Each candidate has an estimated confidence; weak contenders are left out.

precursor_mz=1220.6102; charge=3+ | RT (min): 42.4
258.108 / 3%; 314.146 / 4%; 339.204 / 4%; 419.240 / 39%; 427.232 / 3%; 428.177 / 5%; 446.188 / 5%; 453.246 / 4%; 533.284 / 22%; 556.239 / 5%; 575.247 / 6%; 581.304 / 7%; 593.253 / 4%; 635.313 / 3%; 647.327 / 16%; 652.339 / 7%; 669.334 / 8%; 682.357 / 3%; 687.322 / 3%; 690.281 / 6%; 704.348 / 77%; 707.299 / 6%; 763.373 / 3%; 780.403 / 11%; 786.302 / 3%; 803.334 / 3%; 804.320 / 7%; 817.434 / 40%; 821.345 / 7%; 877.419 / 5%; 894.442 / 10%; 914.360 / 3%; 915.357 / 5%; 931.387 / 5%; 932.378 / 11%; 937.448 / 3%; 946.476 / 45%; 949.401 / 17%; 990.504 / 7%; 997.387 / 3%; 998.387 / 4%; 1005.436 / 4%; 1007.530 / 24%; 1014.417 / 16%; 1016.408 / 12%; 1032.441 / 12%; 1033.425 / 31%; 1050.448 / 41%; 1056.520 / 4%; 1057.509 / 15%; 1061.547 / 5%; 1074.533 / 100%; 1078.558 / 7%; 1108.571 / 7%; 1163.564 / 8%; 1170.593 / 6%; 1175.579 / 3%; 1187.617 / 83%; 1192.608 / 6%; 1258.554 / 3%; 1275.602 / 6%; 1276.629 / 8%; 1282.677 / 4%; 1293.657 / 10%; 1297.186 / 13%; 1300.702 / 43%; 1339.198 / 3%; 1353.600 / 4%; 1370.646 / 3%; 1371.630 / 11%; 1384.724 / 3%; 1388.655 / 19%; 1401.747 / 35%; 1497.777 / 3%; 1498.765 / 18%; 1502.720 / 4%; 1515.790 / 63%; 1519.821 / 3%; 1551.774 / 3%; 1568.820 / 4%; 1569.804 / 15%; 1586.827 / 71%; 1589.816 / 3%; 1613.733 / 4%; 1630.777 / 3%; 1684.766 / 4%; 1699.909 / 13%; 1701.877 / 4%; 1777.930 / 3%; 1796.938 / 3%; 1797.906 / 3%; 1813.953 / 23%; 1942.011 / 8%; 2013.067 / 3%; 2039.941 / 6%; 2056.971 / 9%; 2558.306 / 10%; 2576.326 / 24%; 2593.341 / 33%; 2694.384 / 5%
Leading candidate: TSTADFNNQTPQINQAQTLANTLIQELGNNPFR
Assignment confidence: 90%
Alternative assignments: -
Modified residues: none | Elemental formula: C156H247N47O55 | Theoretical neutral mass: 3658.7976 Da | Error: +3.1 ppm | Share of listed intensity explained: 57% | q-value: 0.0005 | Species: Helicobacter pylori | Residues whose order the peaks leave open: T1-T18, P31-R33
Peak labels:
mz,ion
258.11,int QE
314.15,int NQA
339.20,int PQI
419.24,y3
427.23,int INQA
453.25,int PQIN
533.28,y4
581.30,int PQINQ
647.33,y5
652.34,int PQINQA
687.32,y6-NH3
704.35,y6
817.43,y7
946.48,y8
1056.52,y9-H2O
1057.51,y9-NH3
1074.53,y9
1170.59,y10-NH3
1187.62,y10
1300.70,y11
1384.72,y12-NH3
1401.75,y12
1497.78,y13-H2O
1498.77,y13-NH3
1515.79,y13
1568.82,y14-H2O
1569.80,y14-NH3
1586.83,y14
1699.91,y15
2056.97,b19-NH3

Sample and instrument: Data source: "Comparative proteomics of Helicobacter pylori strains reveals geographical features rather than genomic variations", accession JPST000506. Sample details: organism: Helicobacter pylori. The proteins were cleaved with trypsin.